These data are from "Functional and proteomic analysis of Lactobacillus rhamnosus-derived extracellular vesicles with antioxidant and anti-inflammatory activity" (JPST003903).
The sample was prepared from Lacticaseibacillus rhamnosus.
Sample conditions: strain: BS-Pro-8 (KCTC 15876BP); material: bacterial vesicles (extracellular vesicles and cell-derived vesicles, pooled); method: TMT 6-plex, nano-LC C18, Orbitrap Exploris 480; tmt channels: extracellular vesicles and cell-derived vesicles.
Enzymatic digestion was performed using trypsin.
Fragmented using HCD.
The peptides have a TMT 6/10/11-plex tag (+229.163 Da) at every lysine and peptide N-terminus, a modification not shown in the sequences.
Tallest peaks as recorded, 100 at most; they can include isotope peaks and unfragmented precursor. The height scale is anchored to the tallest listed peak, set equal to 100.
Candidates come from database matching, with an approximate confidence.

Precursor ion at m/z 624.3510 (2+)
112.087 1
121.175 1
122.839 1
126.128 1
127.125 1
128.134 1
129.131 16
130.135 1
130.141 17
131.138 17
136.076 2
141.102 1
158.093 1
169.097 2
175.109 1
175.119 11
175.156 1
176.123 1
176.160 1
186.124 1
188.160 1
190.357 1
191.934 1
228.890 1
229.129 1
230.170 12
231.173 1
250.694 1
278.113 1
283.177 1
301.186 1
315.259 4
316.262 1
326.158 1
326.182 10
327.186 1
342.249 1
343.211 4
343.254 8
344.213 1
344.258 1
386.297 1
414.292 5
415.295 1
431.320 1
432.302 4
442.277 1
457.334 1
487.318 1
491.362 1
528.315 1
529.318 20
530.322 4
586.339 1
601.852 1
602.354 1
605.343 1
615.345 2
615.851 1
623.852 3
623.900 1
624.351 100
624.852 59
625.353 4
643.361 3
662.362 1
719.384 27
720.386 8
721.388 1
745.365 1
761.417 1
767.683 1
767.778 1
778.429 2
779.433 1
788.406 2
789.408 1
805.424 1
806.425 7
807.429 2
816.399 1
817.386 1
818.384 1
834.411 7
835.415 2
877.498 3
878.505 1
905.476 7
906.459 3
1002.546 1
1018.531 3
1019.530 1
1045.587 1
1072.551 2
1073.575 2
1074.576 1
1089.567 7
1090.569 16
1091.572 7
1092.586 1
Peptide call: LAN[Deamidated]GGYVPAR (prob. 0.99)
Theoretical neutral mass: 1246.6873 Da
Bond coverage: 9 of 9
Order not shown by the fragments: none
Assignments: 175.119 y1; 343.211 y3; 442.277 y4; 605.343 y5; 662.362 y6; 719.384 y7; 834.411 y8; 343.254 b1; 414.292 b2; 529.318 b3; 586.339 b4; 643.361 b5; 806.425 b6; 1002.546 b8; 1073.575 b9; 158.093 y1-NH3; 229.129 y2-NH3; 326.182 y3-NH3; 817.386 y8-NH3; 315.259 a1; 386.297 a2; 778.429 a6; 1045.587 a9; 615.345 parent-H2O 2+; 624.351 parent 2+; 141.102 internal-PA-CO; 169.097 internal-PA; 278.113 internal-GGY; 112.087 immonium R-NH3; 136.076 immonium Y; 230.170 cleaved tag; 126.128 reporter ion; 127.125 reporter ion; 128.134 reporter ion; 129.131 reporter ion; 130.135 reporter ion; 130.141 reporter ion; 131.138 reporter ion; 176.123 y1 isotope; 231.173 cleaved tag isotope; 316.262 a1 isotope; 327.186 y3-NH3 isotope; 344.213 y3 isotope; 344.258 b1 isotope; 415.295 b2 isotope; 530.322 b3 isotope; 615.851 parent-H2O 2+ isotope; 624.852 parent 2+ isotope; 625.353 parent 2+ 2nd isotope; 720.386 y7 isotope; 721.388 y7 2nd isotope; 779.433 a6 isotope; 807.429 b6 isotope; 818.384 y8-NH3 isotope; 835.415 y8 isotope; 1074.576 b9 isotope